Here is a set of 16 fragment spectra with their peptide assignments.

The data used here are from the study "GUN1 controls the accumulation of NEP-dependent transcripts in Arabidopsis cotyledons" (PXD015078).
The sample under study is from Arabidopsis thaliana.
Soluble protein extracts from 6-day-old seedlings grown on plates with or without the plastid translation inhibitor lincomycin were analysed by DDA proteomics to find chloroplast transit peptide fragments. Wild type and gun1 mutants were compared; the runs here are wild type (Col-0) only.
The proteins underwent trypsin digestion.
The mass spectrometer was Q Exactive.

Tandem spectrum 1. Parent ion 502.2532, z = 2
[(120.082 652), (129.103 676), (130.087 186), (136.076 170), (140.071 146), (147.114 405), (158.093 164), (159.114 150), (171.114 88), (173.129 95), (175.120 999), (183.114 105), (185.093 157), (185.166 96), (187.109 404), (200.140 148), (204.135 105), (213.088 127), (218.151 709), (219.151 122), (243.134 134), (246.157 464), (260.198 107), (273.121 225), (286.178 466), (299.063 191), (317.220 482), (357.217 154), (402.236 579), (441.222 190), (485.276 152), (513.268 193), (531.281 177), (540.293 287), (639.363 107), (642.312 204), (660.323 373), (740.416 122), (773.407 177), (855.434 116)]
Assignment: ETLEEPSAK
Posterior probability: 0.99
Mods: none; Backbone bonds with an ion: 6 of 8; Order not fixed by the main ion series: E1-T2, P6-S7
Assigned peaks:
- 129.103: y1-H2O
- 130.087: y1-NH3
- 147.114: y1
- 200.140: y2-H2O
- 213.088: b2-H2O
- 218.151: y2
- 402.236: y4
- 513.268: y5-H2O
- 531.281: y5
- 642.312: y6-H2O
- 660.323: y6
- 773.407: y7

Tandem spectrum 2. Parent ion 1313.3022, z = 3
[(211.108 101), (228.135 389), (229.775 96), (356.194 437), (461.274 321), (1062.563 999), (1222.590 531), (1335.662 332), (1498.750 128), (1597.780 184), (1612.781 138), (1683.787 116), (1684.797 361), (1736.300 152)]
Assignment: VQQLC(+57.02)DAANQEVDEADKVQIANYLC(+57.02)PGNYAVSGGLK
Posterior probability: 0.90
Mods: carbamidomethylation on C5 and carbamidomethylation on C25; Backbone bonds with an ion: 9 of 35; Order not fixed by the main ion series: V1-Q2, L4-D6, A7-A21, P26-V31, S32-K36
Assigned peaks:
- 211.108: b2-NH3
- 228.135: b2
- 356.194: b3
- 461.274: y5
- 1062.563: y11
- 1222.590: y12
- 1335.662: y13
- 1498.750: y14
- 1597.780: y30 2+
- 1612.781: y15

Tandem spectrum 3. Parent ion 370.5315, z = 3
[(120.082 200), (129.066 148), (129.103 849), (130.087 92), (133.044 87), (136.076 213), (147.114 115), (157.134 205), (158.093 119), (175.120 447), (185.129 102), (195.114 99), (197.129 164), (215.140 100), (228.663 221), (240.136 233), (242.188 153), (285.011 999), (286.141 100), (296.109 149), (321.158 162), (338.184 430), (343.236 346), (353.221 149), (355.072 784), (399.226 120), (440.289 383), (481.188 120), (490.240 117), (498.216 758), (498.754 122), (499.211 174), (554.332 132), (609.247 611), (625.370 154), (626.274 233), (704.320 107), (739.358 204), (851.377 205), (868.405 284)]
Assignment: LKEIQC(+57.02)YR
Posterior probability: 0.99
Mods: carbamidomethylation on C6; Backbone bonds with an ion: 7 of 7; Order not fixed by the main ion series: none
Assigned peaks:
- 133.044: Imm-C(cam)
- 136.076: Imm-Y
- 158.093: y1-NH3
- 175.120: y1
- 242.188: b2
- 321.158: y2-NH3
- 338.184: y2
- 343.236: a3
- 353.221: b3-H2O
- 481.188: y3-NH3
- 490.240: y7-NH3 2+
- 498.216: y3
- 498.754: y7 2+
- 609.247: y4-NH3
- 626.274: y4
- 739.358: y5
- 851.377: y6-NH3
- 868.405: y6

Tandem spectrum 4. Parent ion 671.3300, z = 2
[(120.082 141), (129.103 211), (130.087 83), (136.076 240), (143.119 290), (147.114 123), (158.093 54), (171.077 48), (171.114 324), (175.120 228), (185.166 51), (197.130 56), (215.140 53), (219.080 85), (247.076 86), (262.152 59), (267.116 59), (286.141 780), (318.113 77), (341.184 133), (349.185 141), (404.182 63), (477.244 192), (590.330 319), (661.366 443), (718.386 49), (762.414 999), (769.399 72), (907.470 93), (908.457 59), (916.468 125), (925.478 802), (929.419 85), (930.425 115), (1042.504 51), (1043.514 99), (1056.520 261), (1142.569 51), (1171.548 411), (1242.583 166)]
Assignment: VADMYTALQSSR
Posterior probability: 0.99
Mods: none; Backbone bonds with an ion: 11 of 11; Order not fixed by the main ion series: none
Assigned peaks:
- 136.076: Imm-Y
- 143.119: a2
- 158.093: y1-NH3
- 171.114: b2
- 175.120: y1
- 219.080: int DM-CO
- 247.076: int DM
- 262.152: y2
- 286.141: b3
- 318.113: int ADM
- 349.185: y3
- 477.244: y4
- 590.330: y5
- 661.366: y6
- 762.414: y7
- 907.470: y8-H2O
- 908.457: y8-NH3
- 925.478: y8
- 1056.520: y9
- 1171.548: y10
- 1242.583: y11

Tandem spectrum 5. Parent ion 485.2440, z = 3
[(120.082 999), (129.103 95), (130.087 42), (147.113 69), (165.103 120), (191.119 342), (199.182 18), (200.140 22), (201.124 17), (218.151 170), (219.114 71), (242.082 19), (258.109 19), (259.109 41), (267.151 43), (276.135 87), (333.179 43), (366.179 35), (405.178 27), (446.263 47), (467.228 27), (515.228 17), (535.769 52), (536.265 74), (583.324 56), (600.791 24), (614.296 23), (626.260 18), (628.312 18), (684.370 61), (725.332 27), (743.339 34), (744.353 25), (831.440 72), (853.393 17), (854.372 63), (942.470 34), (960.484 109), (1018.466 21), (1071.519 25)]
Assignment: AFFQEFTHLDAK
Posterior probability: 0.99
Mods: none; Backbone bonds with an ion: 10 of 11; Order not fixed by the main ion series: A1-F2
Assigned peaks:
- 120.082: Imm-F
- 129.103: y1-H2O
- 130.087: y1-NH3
- 147.113: y1
- 191.119: a2
- 200.140: y2-H2O
- 201.124: y2-NH3
- 218.151: y2
- 219.114: b2
- 258.109: int QE
- 276.135: int FQ
- 333.179: y3
- 366.179: b3
- 405.178: int FQE
- 446.263: y4
- 467.228: int THLD
- 515.228: int EFTH
- 535.769: y9-H2O 2+
- 536.265: y9-NH3 2+
- 583.324: y5
- 684.370: y6
- 831.440: y7
- 853.393: b7-H2O
- 854.372: b7-NH3
- 942.470: y8-H2O
- 960.484: y8
- 1071.519: y9-NH3

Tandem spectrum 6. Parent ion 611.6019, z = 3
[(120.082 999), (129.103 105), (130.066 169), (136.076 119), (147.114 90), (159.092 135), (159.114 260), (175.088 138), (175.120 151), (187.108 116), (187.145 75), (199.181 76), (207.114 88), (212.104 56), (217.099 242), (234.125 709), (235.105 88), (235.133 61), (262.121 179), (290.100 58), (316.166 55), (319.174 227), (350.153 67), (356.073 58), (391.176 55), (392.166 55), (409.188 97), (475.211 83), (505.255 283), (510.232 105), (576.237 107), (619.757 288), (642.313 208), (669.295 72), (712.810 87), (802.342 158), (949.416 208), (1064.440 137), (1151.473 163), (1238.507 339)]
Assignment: NFFSVSSDFC(+57.02)HWGSR
Posterior probability: 0.99
Mods: carbamidomethylation on C10; Backbone bonds with an ion: 12 of 14; Order not fixed by the main ion series: N1-F2, G13-S14
Assigned peaks:
- 120.082: Imm-F
- 159.092: Imm-W
- 159.114: int SV-CO
- 175.120: y1
- 187.108: int SV
- 234.125: a2
- 262.121: b2
- 290.100: int SSD
- 319.174: y3
- 391.176: b3-H2O
- 392.166: b3-NH3
- 409.188: b3
- 475.211: y7 2+
- 505.255: y4
- 576.237: y9 2+
- 619.757: y10 2+
- 642.313: y5
- 669.295: y11 2+
- 712.810: y12 2+
- 802.342: y6
- 949.416: y7
- 1064.440: y8
- 1151.473: y9
- 1238.507: y10

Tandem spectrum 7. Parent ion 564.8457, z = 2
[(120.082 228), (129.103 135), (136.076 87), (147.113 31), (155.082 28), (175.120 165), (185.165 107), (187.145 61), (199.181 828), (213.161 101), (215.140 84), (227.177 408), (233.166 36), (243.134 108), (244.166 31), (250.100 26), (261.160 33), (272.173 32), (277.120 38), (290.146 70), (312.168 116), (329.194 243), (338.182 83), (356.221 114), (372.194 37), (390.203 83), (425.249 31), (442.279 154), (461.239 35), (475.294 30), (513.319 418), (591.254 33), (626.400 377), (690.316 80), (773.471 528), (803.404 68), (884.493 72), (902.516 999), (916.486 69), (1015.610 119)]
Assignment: LLEFIAIGPR
Posterior probability: 0.99
Mods: none; Backbone bonds with an ion: 9 of 9; Order not fixed by the main ion series: none
Assigned peaks:
- 120.082: Imm-F
- 155.082: int GP
- 175.120: y1
- 199.181: a2
- 215.140: int LE-CO
- 227.177: b2
- 233.166: int FI-CO
- 243.134: int LE
- 261.160: int FI
- 272.173: y2
- 277.120: int EF
- 312.168: y3-NH3
- 329.194: y3
- 356.221: b3
- 372.194: int LEF-H2O
- 390.203: int LEF
- 425.249: y4-NH3
- 442.279: y4
- 461.239: int EFIA
- 513.319: y5
- 626.400: y6
- 773.471: y7
- 884.493: y8-H2O
- 902.516: y8
- 1015.610: y9

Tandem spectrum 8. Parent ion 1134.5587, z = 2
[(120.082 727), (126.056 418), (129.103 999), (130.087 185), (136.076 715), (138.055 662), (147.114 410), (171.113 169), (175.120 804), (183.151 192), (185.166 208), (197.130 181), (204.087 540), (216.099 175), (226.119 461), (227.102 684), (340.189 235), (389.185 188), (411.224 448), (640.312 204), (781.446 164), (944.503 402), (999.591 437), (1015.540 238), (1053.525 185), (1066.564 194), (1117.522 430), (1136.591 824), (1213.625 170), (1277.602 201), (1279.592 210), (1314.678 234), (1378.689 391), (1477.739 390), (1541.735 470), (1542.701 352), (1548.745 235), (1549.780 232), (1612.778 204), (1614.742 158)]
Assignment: SAGTPEIAYTFDAGPNAVM(+15.99)IAR
Posterior probability: 0.90
Mods: oxidation on M19; Backbone bonds with an ion: 6 of 21; Order not fixed by the main ion series: S1-G3, T4-I7, A8-Y9, T10-D12, G14-A21
Assigned peaks:
- 120.082: Imm-F
- 136.076: Imm-Y
- 175.120: y1
- 216.099: b3
- 226.119: int AGP
- 340.189: int PEI
- 411.224: int PEIA
- 944.503: y9
- 1015.540: y10
- 1066.564: y11-CH4SO
- 1314.678: y13-CH4SO
- 1378.689: y13
- 1612.778: y15

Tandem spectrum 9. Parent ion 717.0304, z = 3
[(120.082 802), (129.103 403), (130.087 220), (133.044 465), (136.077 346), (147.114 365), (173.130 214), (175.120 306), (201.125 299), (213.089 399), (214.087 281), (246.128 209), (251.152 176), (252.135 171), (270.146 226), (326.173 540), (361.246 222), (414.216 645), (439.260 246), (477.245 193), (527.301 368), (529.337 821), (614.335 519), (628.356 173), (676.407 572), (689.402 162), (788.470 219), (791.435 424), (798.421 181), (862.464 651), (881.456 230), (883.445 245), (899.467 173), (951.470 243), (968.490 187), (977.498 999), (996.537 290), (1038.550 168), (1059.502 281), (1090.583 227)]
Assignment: LYHISPSTC(+57.02)IDADFPATLK
Posterior probability: 0.99
Mods: carbamidomethylation on C9; Backbone bonds with an ion: 13 of 18; Order not fixed by the main ion series: L1-H3, P6-S7, P15-A16, T17-L18
Assigned peaks:
- 120.082: Imm-F
- 129.103: y1-H2O
- 130.087: y1-NH3
- 133.044: Imm-C(cam)
- 136.077: Imm-Y
- 147.114: y1
- 173.130: int IS-CO
- 201.125: int IS
- 251.152: int HI
- 252.135: int PAT-H2O
- 270.146: int PAT
- 361.246: y3
- 414.216: b3
- 527.301: b4
- 529.337: y5
- 614.335: b5
- 676.407: y6
- 791.435: y7
- 798.421: b7
- 862.464: y8
- 881.456: b8-H2O
- 899.467: b8
- 977.498: y9
- 1059.502: b9
- 1090.583: y10

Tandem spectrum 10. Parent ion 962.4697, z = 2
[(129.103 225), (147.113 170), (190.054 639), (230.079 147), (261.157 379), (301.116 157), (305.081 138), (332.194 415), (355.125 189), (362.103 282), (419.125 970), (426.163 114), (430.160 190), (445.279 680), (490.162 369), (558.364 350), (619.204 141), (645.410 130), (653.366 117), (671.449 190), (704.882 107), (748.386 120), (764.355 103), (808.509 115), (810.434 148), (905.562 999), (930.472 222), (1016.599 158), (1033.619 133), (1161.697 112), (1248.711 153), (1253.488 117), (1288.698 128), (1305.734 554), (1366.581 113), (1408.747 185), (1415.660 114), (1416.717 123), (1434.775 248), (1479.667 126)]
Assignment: (+42.01)-M(+15.99)DGGAEGSQQPHLILANK
Posterior probability: 0.99
Mods: acetylation on the N-terminus and oxidation on M1; Backbone bonds with an ion: 16 of 17; Order not fixed by the main ion series: S8-Q9
Assigned peaks:
- 129.103: y1-H2O
- 147.113: y1
- 190.054: b1
- 230.079: int DGG
- 261.157: y2
- 301.116: int DGGA
- 305.081: b2
- 332.194: y3
- 355.125: b4-CH4SO
- 362.103: b3
- 419.125: b4
- 426.163: b5-CH4SO
- 445.279: y4
- 490.162: b5
- 558.364: y5
- 619.204: b6
- 645.410: int PHLILA
- 653.366: y12 2+
- 671.449: y6
- 808.509: y7
- 810.434: y16 2+
- 905.562: y8
- 930.472: p-CH4SO 2+
- 1016.599: y9-NH3
- 1033.619: y9
- 1248.711: y11
- 1253.488: b12
- 1288.698: y12-NH3
- 1305.734: y12
- 1366.581: b13
- 1415.660: b14-CH4SO
- 1434.775: y13
- 1479.667: b14

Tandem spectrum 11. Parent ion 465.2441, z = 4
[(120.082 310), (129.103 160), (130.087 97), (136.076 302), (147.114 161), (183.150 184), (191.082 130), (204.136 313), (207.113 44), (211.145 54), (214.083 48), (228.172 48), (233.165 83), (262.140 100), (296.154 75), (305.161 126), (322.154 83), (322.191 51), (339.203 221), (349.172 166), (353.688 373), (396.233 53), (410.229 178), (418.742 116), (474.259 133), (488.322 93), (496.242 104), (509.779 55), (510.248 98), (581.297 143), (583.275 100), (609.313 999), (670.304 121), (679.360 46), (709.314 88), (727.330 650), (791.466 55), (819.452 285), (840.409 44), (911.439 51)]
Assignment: RHESVPLQAIGSSFSDK
Posterior probability: 0.99
Mods: none; Backbone bonds with an ion: 13 of 16; Order not fixed by the main ion series: R1-S4
Assigned peaks:
- 120.082: Imm-F
- 129.103: y1-H2O
- 130.087: y1-NH3
- 147.114: y1
- 183.150: int PL-CO
- 211.145: int PL
- 262.140: y2
- 296.154: b5-H2O 2+
- 305.161: b5 2+
- 339.203: int PLQ
- 349.172: y3
- 353.688: b6 2+
- 410.229: b7 2+
- 474.259: b8 2+
- 496.242: y4
- 509.779: b9 2+
- 510.248: b4
- 583.275: y5
- 609.313: b5
- 670.304: y6
- 709.314: y7-H2O
- 727.330: y7
- 819.452: b7
- 840.409: y8
- 911.439: y9

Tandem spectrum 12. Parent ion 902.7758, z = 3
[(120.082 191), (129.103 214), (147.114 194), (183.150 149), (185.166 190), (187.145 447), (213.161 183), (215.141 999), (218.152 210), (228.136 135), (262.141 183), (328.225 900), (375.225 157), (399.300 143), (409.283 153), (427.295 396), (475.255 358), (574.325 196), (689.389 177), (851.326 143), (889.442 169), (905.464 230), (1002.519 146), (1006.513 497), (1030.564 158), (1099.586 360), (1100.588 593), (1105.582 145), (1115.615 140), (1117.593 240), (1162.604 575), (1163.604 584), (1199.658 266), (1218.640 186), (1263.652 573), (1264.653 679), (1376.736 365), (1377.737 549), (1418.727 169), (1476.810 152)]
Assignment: TDC(+57.02)TMLEINPLAETSTNQLVAADAK
Posterior probability: 0.90
Mods: carbamidomethylation on C3; Backbone bonds with an ion: 9 of 24; Order not fixed by the main ion series: T1-E7, I8-L11, A12-E13, T16-L19, A21-D23
Assigned peaks:
- 129.103: y1-H2O
- 147.114: y1
- 218.152: y2
- 475.255: y5
- 574.325: y6
- 851.326: b7
- 1030.564: y10
- 1099.586: y11-H2O
- 1117.593: y11
- 1218.640: y12
- 1418.727: y14

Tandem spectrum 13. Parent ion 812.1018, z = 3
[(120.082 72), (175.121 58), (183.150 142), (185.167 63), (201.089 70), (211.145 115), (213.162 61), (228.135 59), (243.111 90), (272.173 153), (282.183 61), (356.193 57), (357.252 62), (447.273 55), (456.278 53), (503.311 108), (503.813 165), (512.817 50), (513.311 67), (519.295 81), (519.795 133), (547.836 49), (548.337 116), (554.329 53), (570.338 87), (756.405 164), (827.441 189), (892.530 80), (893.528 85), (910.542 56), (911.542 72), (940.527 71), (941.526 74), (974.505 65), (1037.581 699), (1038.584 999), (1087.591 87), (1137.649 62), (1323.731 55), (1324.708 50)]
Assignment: LNQIDLEWVHVISEGWASPLK
Posterior probability: 0.90
Mods: none; Backbone bonds with an ion: 6 of 20; Order not fixed by the main ion series: L1-N2, I4-V9, H10-V11, S13-S18, P19-K21
Assigned peaks:
- 228.135: b2
- 356.193: b3
- 357.252: y3
- 974.505: y9
- 1087.591: y10
- 1323.731: y12

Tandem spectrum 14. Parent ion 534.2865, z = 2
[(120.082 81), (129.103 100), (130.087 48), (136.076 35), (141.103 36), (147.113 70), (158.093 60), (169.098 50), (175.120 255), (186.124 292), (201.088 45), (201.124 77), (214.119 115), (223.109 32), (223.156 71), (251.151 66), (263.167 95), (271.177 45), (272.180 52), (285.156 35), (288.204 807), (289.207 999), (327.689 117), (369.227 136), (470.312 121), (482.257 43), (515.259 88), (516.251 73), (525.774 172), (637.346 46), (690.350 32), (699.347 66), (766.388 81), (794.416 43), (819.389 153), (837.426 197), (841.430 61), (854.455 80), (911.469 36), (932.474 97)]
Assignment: ENAVERPPR
Posterior probability: 0.98
Mods: none; Backbone bonds with an ion: 4 of 8; Order not fixed by the main ion series: E1-V4
Assigned peaks:
- 158.093: y1-NH3
- 175.120: y1
- 263.167: y4 2+
- 327.689: y5 2+
- 369.227: y3
- 525.774: p-NH3 2+
- 637.346: y5-NH3
- 699.347: b6

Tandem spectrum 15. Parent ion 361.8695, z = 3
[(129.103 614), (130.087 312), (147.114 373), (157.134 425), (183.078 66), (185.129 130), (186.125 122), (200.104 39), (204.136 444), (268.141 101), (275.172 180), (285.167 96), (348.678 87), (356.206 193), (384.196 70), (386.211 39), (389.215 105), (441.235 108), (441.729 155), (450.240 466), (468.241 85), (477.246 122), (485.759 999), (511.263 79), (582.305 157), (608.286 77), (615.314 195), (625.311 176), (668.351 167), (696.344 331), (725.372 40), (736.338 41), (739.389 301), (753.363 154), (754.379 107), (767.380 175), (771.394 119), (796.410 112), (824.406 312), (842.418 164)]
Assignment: LAQRPENAGK
Posterior probability: 0.99
Mods: none; Backbone bonds with an ion: 8 of 9; Order not fixed by the main ion series: P5-E6
Assigned peaks:
- 129.103: y1-H2O
- 130.087: y1-NH3
- 147.114: y1
- 157.134: a2
- 185.129: b2
- 186.125: y2-H2O
- 200.104: int AQ
- 204.136: y2
- 275.172: y3
- 285.167: int QR
- 356.206: int AQR
- 386.211: y7 2+
- 389.215: y4
- 441.235: y8-H2O 2+
- 441.729: y8-NH3 2+
- 450.240: y8 2+
- 477.246: y9-NH3 2+
- 485.759: y9 2+
- 511.263: int QRPE
- 615.314: y6
- 754.379: y7-NH3

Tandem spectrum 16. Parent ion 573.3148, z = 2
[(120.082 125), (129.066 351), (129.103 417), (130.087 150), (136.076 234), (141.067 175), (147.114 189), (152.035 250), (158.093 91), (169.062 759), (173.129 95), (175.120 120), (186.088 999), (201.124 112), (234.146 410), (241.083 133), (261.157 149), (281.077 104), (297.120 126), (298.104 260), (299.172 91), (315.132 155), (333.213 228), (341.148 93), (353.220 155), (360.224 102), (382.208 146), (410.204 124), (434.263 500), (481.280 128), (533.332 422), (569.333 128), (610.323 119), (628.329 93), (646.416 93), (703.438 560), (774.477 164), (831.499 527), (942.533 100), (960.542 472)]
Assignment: GQEGAGIVTVSK
Posterior probability: 0.99
Mods: none; Backbone bonds with an ion: 10 of 11; Order not fixed by the main ion series: G1-Q2
Assigned peaks:
- 129.066: int GA
- 129.103: y1-H2O
- 130.087: y1-NH3
- 147.114: y1
- 158.093: a2
- 169.062: b2-NH3
- 173.129: int VT-CO
- 186.088: b2
- 201.124: int VT
- 234.146: y2
- 297.120: b3-H2O
- 298.104: b3-NH3
- 299.172: int GAGI
- 315.132: b3
- 333.213: y3
- 434.263: y4
- 533.332: y5
- 646.416: y6
- 703.438: y7
- 774.477: y8
- 831.499: y9
- 942.533: y10-H2O
- 960.542: y10